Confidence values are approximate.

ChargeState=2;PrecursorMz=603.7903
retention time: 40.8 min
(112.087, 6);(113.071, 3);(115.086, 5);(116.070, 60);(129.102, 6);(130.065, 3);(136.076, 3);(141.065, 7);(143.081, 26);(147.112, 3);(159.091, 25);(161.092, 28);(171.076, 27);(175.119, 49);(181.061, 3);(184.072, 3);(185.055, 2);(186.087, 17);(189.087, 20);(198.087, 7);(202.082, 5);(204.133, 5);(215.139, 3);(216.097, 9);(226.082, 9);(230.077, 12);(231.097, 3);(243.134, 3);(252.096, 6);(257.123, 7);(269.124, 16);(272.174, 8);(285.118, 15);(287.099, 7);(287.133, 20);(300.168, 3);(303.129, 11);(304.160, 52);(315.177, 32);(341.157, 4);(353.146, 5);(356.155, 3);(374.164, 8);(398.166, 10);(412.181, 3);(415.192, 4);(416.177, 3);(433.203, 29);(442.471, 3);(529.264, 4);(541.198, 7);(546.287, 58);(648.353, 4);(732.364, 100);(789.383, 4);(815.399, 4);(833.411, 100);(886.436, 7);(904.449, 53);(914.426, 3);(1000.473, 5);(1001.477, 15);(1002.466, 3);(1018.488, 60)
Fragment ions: {"732.364": "y5", "833.411": "y6", "1018.488": "y8", "546.287": "y4", "904.449": "y7", "304.160": "y2", "175.119": "y1", "433.203": "y3", "161.092": "a2", "171.076": "b2-H2O", "159.091": "imm W", "189.087": "b2", "287.133": "y2-NH3", "186.087": "internal NA", "285.118": "b3-H2O", "303.129": "b3", "216.097": "internal TN", "374.164": "b4", "272.174": "internal WI-CO", "198.087": "internal TN-H2O", "886.436": "y7-H2O", "112.087": "imm R-NH3", "1000.473": "y8-H2O", "815.399": "y6-H2O", "529.264": "y4-NH3", "415.192": "y3-H2O", "300.168": "internal WI", "416.177": "y3-NH3", "243.134": "internal IE", "215.139": "internal IE-CO", "356.155": "b4-H2O"}
Putative peptide: STNATWIEER (confident)
Modified residues: none
Calculated mass: 1205.5677 Da
Precursor mass error: -1.3 ppm
Explained intensity: 72%
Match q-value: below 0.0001
Precursor neutral mass: 1205.566 Da

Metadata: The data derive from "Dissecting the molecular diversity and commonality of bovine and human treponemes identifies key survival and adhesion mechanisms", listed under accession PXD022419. Proteins were subjected to digestion with trypsin. Tandem mass spectra were obtained on Q Exactive.